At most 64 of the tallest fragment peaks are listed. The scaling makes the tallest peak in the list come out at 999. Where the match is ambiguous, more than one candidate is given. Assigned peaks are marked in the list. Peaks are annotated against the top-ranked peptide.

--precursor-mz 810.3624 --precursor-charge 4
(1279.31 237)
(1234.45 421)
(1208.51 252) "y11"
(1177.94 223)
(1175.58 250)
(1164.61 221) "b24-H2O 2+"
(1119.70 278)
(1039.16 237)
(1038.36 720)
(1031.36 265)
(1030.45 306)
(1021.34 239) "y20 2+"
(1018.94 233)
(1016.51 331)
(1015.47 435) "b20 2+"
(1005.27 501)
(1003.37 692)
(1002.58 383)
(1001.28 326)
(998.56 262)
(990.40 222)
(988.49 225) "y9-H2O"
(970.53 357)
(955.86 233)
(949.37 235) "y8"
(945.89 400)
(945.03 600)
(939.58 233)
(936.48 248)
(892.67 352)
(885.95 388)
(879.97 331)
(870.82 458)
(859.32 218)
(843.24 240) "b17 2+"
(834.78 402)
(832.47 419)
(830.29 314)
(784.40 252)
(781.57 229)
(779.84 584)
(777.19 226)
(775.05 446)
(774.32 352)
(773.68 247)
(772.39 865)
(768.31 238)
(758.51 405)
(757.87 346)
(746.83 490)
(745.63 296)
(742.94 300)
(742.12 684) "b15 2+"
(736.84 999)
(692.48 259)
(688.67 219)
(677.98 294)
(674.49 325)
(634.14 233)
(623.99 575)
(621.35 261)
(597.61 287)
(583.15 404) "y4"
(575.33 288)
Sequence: VQSTELC[Carbamidomethyl]AGHLAGGTDSC[Carbamidomethyl]QGDSGGPLVC[Carbamidomethyl]FEK via the M+1 peak (45%)
Observed mass: 3237.420 Da (M+1 peak)

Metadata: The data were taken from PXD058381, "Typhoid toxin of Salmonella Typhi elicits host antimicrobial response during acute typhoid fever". Sample from Homo sapiens. The sample: material: blood plasma, immunodepleted of 14 abundant proteins. Proteolytic enzyme: trypsin. Fragmentation by CID; spectra measured on LTQ Orbitrap Elite. MS2 resolution: low (0.5 m/z tolerance).